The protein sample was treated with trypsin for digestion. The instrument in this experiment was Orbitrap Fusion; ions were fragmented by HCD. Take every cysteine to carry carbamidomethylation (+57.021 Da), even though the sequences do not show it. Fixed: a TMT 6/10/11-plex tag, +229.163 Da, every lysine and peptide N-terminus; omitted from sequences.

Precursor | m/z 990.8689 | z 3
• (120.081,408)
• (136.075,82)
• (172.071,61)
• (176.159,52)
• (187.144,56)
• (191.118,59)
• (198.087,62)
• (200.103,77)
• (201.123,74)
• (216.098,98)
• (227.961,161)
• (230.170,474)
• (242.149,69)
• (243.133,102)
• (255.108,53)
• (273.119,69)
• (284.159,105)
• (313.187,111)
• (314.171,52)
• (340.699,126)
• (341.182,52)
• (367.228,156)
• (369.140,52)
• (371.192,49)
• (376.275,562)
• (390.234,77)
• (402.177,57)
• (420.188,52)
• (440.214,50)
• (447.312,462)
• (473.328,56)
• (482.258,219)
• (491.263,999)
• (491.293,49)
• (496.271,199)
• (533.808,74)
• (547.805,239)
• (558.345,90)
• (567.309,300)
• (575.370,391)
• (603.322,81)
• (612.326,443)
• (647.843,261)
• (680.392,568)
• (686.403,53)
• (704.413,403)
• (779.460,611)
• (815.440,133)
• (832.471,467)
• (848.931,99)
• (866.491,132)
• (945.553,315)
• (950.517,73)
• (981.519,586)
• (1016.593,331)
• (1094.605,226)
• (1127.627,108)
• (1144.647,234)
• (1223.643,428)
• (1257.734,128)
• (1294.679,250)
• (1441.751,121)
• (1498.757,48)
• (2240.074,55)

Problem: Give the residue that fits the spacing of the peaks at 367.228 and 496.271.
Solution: Taking the difference yields 129.043, in agreement with glutamate (E), residue mass 129.043.

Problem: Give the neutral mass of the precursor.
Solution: 2969.585 Da, i.e. (m/z − 1.00728) × 3.

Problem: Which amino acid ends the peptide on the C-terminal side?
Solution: The residue is lysine (K).

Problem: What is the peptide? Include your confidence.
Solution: HEALVSDLEAFGNTIQALQEQAK
How sure: 0.99

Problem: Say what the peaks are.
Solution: 376.28 = y1, 447.31 = y2, 575.37 = y3, 704.41 = y4, 832.47 = y5, 945.55 = y6, 1016.59 = y7, 1144.65 = y8, 1257.73 = y9, 367.23 = b1, 496.27 = b2, 567.31 = b3, 284.16 = b3++, 680.39 = b4, 340.70 = b4++, 779.46 = b5, 390.23 = b5++, 866.49 = b6, 981.52 = b7, 491.26 = b7++, 1094.61 = b8, 547.81 = b8++, 1223.64 = b9, 612.33 = b9++, 1294.68 = b10, 647.84 = b10++, 1441.75 = b11, 558.35 = y3-NH3, 686.40 = y4-H2O, 815.44 = y5-NH3, 1127.63 = y8-NH3, 482.26 = b7-H2O++, 603.32 = b9-H2O++, 172.07 = internal-GN, 198.09 = internal-NT-H2O, 200.10 = internal-QA, 216.10 = internal-NT, 242.15 = internal-IQ, 243.13 = internal-LE, 255.11 = internal-GNT-H2O, 273.12 = internal-GNT, 313.19 = internal-IQA, 314.17 = internal-EAL, 371.19 = internal-LQE, 420.19 = internal-FGNT, 120.08 = immonium F, 230.17 = tag ion

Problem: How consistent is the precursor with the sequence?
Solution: The error is -0.5 ppm, given a calculated m/z of 990.8694.

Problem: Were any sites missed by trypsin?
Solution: Zero missed sites.